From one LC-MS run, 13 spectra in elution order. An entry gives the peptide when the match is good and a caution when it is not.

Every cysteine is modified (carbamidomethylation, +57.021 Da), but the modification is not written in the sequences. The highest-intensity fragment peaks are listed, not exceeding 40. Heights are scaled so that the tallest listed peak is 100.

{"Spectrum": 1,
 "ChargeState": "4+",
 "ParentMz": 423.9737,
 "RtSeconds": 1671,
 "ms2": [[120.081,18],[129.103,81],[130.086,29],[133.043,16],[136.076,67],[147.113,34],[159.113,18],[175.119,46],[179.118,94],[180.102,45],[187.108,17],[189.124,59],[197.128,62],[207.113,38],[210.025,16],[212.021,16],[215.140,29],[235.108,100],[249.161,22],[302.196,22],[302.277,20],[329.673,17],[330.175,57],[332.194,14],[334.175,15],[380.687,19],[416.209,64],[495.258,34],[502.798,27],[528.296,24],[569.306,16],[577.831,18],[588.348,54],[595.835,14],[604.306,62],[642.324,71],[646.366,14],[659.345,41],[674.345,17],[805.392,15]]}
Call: QLCTGEGPVKGFKGSK
Assignment confidence: good
Modifications: only the fixed ones; Theoretical neutral mass: 1691.8665 Da; Cleavages seen: 4 of 15; From protein: Peptidyl-prolyl cis-trans isomerase (Esi_0107_0076, D7FHE4); Residues: 53-68; Protein's organism: Ectocarpus siliculosus; Neutral mass: 1691.866 Da
Peak assignments: {"y1": 147.113, "y10^2+": 502.798, "y12^2+": 595.835, "y13^2+": 646.366, "y1-H2O": 129.103, "y1-NH3": 130.086, "immonium F": 120.081, "immonium C(cam)": 133.043}

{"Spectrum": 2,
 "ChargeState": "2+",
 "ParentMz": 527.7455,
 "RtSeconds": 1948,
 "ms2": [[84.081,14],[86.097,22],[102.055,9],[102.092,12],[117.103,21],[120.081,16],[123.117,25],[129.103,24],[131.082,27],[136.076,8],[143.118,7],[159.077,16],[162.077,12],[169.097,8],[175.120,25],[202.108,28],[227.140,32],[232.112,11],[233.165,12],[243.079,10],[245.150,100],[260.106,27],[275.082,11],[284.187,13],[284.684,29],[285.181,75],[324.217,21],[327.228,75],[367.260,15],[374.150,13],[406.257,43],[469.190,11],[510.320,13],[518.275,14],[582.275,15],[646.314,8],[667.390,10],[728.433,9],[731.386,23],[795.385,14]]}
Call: VCNVLM(+15.99)M(+15.99)R
Assignment confidence: firm
Modifications: oxidation on M6 and oxidation on M7; Theoretical neutral mass: 1053.4769 Da; Cleavages seen: 5 of 7; From protein: protochlorophyllide reductase (POR, D8LBZ8); Residues: 271-278; Protein's organism: Ectocarpus siliculosus; Neutral mass: 1053.476 Da
Peak assignments: {"y1": 175.120, "y3": 469.190, "y4": 582.275, "y6": 795.385, "b2": 260.106, "b3": 374.150, "y4-CH4SO": 518.275, "y6-CH4SO": 731.386, "a2": 232.112, "immonium L/I": 86.097}

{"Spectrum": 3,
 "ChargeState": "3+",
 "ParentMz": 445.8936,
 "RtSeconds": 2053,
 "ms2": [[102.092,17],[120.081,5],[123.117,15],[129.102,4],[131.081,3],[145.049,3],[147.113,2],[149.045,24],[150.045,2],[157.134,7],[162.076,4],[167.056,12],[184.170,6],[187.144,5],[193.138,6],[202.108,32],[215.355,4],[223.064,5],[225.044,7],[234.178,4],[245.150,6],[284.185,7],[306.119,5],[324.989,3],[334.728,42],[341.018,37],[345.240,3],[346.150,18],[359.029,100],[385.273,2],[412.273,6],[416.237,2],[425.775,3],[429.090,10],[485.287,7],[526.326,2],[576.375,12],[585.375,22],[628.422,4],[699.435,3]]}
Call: NGADFLTARENK
Assignment confidence: good
Modifications: none; Theoretical neutral mass: 1334.6579 Da; Cleavages seen: 3 of 11; From protein: Uncharacterized protein (Esi_0099_0098, D8LUC9); Residues: 42-53; Protein's organism: Ectocarpus siliculosus; Neutral mass: 1334.659 Da
Peak assignments: {"y1": 147.113, "y2^2+": 131.081, "y7^2+": 416.237, "y1-H2O": 129.102, "immonium F": 120.081}

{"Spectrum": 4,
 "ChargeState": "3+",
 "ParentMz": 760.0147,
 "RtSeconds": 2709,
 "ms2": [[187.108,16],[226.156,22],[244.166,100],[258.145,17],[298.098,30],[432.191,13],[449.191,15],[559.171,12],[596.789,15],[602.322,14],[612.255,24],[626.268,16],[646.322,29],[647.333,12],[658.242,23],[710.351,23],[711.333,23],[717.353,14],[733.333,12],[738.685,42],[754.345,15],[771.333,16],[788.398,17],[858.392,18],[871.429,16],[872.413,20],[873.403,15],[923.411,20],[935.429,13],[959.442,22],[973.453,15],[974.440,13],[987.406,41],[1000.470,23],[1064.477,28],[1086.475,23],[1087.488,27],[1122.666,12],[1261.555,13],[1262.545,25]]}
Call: HCNM(+15.99)VLTDVKEM(+15.99)WTEQPK
Assignment confidence: firm
Modifications: oxidation on M4 and oxidation on M12; Theoretical neutral mass: 2277.0228 Da; Cleavages seen: 11 of 17; From protein: Small nuclear ribonucleoprotein Sm D2 (SmD2, D7FW42); Residues: 30-47; Protein's organism: Ectocarpus siliculosus; Neutral mass: 2277.022 Da
Peak assignments: {"y2": 244.166, "y5": 602.322, "y6": 788.398, "y7": 935.429, "y8": 1064.477, "y9^2+": 596.789, "y10^2+": 646.322, "b2": 298.098, "b4": 559.171, "b5": 658.242, "b6": 771.333, "b8": 987.406, "b9": 1086.475, "y2-H2O": 226.156, "y7-CH4SO": 871.429, "y8-CH4SO": 1000.470, "b8-CH4SO": 923.411, "parent-CH4SO^3+": 738.685, "internal-KE": 258.145}

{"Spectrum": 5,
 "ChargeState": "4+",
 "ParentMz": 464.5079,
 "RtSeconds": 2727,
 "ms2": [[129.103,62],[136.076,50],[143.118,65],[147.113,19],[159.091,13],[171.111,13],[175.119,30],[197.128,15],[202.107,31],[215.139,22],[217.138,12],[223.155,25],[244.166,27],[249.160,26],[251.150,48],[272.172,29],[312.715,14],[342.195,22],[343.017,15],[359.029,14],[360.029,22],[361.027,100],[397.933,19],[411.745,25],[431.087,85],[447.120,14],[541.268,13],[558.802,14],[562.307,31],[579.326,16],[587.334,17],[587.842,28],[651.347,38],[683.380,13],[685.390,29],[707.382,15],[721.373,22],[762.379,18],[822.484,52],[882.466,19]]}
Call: AVERLESFTPDRPLPK
Assignment confidence: good
Modifications: none; Theoretical neutral mass: 1853.9999 Da; Cleavages seen: 5 of 15; From protein: D-3-phosphoglycerate dehydrogenase (PDGH, D7FLK7); Residues: 800-815; Protein's organism: Ectocarpus siliculosus; Neutral mass: 1854.002 Da
Peak assignments: {"y1": 147.113, "y2": 244.166, "y7": 822.484, "y7^2+": 411.745, "y10^2+": 579.326, "y14^3+": 562.307, "b2": 171.111, "y1-H2O": 129.103, "a2": 143.118}

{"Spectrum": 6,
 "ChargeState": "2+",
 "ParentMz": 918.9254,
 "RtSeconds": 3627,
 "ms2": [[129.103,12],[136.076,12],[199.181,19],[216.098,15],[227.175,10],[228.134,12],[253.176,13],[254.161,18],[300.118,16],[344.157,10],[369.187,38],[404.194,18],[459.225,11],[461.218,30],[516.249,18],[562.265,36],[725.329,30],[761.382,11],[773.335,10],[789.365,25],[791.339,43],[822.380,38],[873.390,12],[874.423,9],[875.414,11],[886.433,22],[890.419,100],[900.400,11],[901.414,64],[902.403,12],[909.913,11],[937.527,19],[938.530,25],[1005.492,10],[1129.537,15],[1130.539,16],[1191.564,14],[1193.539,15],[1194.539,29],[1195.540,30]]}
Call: AAVQEM(+15.99)GEDADELAMLK
Assignment confidence: tentative
Neutral mass: 1835.836 Da
Peak assignments: {"y9": 1005.492, "y11": 1191.564, "y1-H2O": 129.103, "y13-H2O^2+": 725.329, "parent-H2O^2+": 909.913}

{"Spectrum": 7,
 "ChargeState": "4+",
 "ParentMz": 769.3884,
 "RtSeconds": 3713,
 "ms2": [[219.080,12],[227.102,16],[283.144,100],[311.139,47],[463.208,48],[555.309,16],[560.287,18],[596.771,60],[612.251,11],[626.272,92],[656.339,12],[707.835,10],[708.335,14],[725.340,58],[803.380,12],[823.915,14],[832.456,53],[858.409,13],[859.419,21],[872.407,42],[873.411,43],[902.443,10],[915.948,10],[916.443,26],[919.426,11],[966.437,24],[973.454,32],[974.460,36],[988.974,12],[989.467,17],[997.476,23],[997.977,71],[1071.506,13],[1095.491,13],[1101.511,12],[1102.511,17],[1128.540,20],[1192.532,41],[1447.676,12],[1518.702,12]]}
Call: SMVKNPETNLKLINTGAAPEYM(+15.99)AYQFK
Assignment confidence: good
Modifications: oxidation on M22; Theoretical neutral mass: 3073.5253 Da; Cleavages seen: 7 of 26; From protein: Glyceraldehyde-3-phosphate dehydrogenase (GAP, D7FSU9); Residues: 63-89; Protein's organism: Ectocarpus siliculosus; Neutral mass: 3073.524 Da
Peak assignments: {"y5": 656.339, "y6": 803.380, "y7": 966.437, "y8": 1095.491, "y9": 1192.532, "y9^2+": 596.771, "b2": 219.080, "b5": 560.287, "y7-CH4SO": 902.443, "y9-CH4SO": 1128.540}

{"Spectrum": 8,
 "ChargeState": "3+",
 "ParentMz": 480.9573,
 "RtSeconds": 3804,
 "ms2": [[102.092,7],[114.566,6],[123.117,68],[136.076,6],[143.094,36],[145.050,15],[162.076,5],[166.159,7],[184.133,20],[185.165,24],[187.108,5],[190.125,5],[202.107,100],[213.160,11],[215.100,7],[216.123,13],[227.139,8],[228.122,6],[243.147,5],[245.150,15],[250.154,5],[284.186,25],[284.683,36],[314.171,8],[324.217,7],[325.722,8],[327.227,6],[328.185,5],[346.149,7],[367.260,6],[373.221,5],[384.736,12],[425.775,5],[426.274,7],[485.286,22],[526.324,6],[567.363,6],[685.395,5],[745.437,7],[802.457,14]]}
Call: VLVDVLGPTFRPK
Assignment confidence: good
Modifications: none; Theoretical neutral mass: 1439.8500 Da; Cleavages seen: 4 of 12; From protein: Uncharacterized protein (Esi_0231_0015, D7FSC2); Residues: 186-198; Protein's organism: Ectocarpus siliculosus; Neutral mass: 1439.850 Da
Peak assignments: {"y6": 745.437, "y6^2+": 373.221, "y7": 802.457, "b2": 213.160, "b5": 526.324, "y2-NH3": 227.139, "a2": 185.165}

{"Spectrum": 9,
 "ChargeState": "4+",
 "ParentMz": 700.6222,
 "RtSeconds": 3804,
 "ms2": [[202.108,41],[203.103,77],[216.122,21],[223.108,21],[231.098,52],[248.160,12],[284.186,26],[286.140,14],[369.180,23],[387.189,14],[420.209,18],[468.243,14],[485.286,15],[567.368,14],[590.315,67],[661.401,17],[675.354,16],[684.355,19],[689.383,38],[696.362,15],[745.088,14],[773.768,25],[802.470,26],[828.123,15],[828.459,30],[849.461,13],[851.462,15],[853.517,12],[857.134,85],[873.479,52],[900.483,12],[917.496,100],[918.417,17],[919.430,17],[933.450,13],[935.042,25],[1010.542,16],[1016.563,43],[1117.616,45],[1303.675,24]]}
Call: TESYSSYIYKVLKQVHPDTGISKR
Assignment confidence: good
Modifications: none; Theoretical neutral mass: 2798.4603 Da; Cleavages seen: 9 of 23; From protein: Histone H2B (Esi_0037_0094, D7FWI8); Residues: 26-49; Protein's organism: Ectocarpus siliculosus; Neutral mass: 2798.460 Da
Peak assignments: {"y6": 661.401, "y8": 873.479, "y9": 1010.542, "y15^2+": 853.517, "y16^2+": 935.042, "y20^3+": 773.768, "y21^3+": 828.123, "y22^3+": 857.134, "b2": 231.098, "b17^3+": 675.354, "a2": 203.103, "parent-NH3^4+": 696.362, "internal-DTGI": 387.189, "y21^3+ 13C": 828.459}

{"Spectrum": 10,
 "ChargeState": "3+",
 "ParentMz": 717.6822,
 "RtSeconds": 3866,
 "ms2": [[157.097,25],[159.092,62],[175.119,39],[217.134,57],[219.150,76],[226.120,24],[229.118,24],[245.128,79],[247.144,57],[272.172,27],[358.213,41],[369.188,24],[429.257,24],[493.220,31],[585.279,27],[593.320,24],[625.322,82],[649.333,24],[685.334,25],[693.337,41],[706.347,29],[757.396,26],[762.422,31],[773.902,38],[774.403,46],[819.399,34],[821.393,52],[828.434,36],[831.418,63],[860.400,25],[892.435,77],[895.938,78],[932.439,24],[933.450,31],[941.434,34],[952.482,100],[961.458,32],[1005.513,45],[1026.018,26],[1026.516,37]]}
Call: GVLDEAEDSM(+15.99)NLVLKDCVK
Assignment confidence: good
Modifications: oxidation on M10; Theoretical neutral mass: 2150.0235 Da; Cleavages seen: 5 of 18; From protein: Small nuclear ribonucleoprotein Sm D3 (SmD3, D7FT20); Residues: 26-44; Protein's organism: Ectocarpus siliculosus; Neutral mass: 2150.025 Da
Peak assignments: {"y5": 649.333, "y6": 762.422, "y14^2+": 819.399, "y16^2+": 941.434, "b2": 157.097, "y16-H2O^2+": 932.439}

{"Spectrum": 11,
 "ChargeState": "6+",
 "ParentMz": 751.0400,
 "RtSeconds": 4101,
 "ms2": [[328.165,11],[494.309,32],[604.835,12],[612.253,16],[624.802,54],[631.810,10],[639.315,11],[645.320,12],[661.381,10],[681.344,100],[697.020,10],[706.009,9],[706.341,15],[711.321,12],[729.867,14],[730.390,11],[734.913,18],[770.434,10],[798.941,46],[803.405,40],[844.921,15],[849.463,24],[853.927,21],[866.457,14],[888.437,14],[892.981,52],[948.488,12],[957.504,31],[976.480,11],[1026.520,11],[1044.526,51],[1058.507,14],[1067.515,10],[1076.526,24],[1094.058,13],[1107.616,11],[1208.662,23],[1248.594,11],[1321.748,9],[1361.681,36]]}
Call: VPTSHTRNPEEIPFTSTGAEYVCE(+14.02)STGAFLTEEKVQPHLK
Assignment confidence: good
Modifications: methylation on E24; Theoretical neutral mass: 4500.1907 Da; Cleavages seen: 18 of 39; From protein: Glyceraldehyde-3-phosphate dehydrogenase (GAP, D7FSU9); Residues: 115-154; Protein's organism: Ectocarpus siliculosus; Neutral mass: 4500.196 Da
Peak assignments: {"y4": 494.309, "y9": 1107.616, "y10": 1208.662, "y10^2+": 604.835, "y11": 1321.748, "y11^2+": 661.381, "y12^2+": 734.913, "y13^2+": 770.434, "y14^2+": 798.941, "y15^2+": 849.463, "y16^2+": 892.981, "y18^2+": 1044.526, "y19^2+": 1094.058, "b11": 1248.594, "b11^2+": 624.802, "b12": 1361.681, "b12^2+": 681.344, "b13^2+": 729.867, "b14^2+": 803.405, "b15^2+": 853.927, "b18^2+": 976.480, "b20^2+": 1076.526, "b15-H2O^2+": 844.921, "b16-H2O^2+": 888.437, "b20-H2O^2+": 1067.515}

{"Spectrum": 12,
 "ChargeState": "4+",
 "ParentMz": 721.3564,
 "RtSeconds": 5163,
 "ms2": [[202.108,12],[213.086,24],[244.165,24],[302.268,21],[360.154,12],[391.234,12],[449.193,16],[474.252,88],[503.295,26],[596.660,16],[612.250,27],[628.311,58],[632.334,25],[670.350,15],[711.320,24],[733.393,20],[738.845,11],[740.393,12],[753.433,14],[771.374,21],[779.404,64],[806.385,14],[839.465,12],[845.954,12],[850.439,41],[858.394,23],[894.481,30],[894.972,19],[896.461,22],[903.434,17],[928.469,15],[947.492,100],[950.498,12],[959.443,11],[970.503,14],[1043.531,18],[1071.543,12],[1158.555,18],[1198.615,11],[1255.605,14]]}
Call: AAM(+15.99)M(+15.99)GITGLVTHNFLTGGMPAFEQISR
Assignment confidence: tentative
Other candidates: AAMM(+15.99)GITGLVTHNFLTGGM(+15.99)PAFEQISR (speculative)
Neutral mass: 2881.396 Da
Peak assignments for the first candidate: {"y4": 503.295, "y5": 632.334, "y6": 779.404, "y7": 850.439, "y8": 947.492, "y8^2+": 474.252, "b14^2+": 738.845, "b19-H2O^2+": 959.443}

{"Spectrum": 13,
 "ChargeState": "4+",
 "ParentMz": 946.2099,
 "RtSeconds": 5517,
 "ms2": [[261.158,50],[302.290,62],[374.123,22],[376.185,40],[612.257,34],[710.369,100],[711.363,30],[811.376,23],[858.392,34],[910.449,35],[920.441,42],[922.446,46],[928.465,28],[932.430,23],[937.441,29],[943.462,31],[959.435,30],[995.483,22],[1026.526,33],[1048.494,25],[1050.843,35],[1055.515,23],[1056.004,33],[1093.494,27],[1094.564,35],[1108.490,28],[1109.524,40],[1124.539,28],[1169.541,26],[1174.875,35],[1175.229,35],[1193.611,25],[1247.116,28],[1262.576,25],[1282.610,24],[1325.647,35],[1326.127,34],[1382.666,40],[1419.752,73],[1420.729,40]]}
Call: FLDEEGNTLLSAMLHGVDGAYEPGAADYWDKLRK
Assignment confidence: tentative
Neutral mass: 3780.810 Da
Peak assignments: {"y12": 1419.752, "y12^2+": 710.369, "y16^2+": 920.441, "y19^2+": 1056.004, "y20^2+": 1124.539, "y24^2+": 1325.647, "b2": 261.158, "b3": 376.185}

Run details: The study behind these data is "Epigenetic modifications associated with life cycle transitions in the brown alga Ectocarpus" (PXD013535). The sample was sourced from Ectocarpus siliculosus. Experimental condition: strain: Ec32; material: histones from isolated nuclei; extract: acid-extracted histones, SDS-PAGE gel band, protease digest. Digestion was done with trypsin. Mass spectrometer: Q Exactive HF-X. Fragmentation method: HCD.